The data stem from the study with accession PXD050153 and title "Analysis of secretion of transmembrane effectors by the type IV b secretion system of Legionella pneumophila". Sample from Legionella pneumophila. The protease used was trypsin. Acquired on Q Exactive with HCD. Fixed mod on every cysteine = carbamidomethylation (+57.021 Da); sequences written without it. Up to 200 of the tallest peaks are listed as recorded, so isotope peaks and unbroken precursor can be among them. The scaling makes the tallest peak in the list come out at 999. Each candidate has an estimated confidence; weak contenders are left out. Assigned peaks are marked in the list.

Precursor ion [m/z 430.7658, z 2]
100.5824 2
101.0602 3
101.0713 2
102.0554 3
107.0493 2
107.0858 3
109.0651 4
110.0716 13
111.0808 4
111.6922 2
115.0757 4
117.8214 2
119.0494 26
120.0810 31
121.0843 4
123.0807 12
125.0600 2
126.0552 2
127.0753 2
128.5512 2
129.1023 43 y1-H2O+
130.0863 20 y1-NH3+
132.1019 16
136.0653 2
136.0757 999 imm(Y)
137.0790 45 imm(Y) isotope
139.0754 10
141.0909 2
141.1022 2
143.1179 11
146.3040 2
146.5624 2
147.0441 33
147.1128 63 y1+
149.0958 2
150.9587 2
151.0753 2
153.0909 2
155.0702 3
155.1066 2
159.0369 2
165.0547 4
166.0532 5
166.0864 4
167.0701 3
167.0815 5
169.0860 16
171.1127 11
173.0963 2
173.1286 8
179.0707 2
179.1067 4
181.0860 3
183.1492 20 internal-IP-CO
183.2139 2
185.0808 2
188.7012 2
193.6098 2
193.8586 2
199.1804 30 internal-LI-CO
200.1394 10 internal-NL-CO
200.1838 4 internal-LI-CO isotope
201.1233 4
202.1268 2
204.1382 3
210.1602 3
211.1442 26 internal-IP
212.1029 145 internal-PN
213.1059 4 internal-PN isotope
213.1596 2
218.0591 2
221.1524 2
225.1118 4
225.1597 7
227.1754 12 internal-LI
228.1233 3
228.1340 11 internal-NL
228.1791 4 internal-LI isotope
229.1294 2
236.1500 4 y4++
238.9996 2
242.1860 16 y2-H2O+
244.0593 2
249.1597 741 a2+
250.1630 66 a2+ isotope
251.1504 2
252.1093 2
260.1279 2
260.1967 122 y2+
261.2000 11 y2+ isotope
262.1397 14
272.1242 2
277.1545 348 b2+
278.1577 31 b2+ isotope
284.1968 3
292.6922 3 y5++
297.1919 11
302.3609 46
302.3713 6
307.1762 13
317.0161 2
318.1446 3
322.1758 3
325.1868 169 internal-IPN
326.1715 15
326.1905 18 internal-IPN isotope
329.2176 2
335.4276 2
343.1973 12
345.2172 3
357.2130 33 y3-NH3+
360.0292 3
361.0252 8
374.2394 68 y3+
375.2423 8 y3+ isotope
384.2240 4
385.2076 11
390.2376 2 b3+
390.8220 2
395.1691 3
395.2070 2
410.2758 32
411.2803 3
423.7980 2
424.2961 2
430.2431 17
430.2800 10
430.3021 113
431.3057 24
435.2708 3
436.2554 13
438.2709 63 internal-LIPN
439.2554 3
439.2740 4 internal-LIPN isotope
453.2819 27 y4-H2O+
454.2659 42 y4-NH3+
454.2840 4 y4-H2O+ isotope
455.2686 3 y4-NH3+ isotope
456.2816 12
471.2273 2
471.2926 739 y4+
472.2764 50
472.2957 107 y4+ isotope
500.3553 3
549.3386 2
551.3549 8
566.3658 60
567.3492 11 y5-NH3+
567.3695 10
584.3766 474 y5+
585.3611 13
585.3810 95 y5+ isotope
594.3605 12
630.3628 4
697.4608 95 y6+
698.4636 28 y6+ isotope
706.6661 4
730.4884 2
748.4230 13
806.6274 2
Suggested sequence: YLIPNLK
How sure: 99%
Competing matches: n/a
Modifications: none; Chemical formula: C42H69N9O10; Theoretical neutral mass: 859.5167 Da; Mass error: +0.4 ppm; Bond coverage: 6 of 6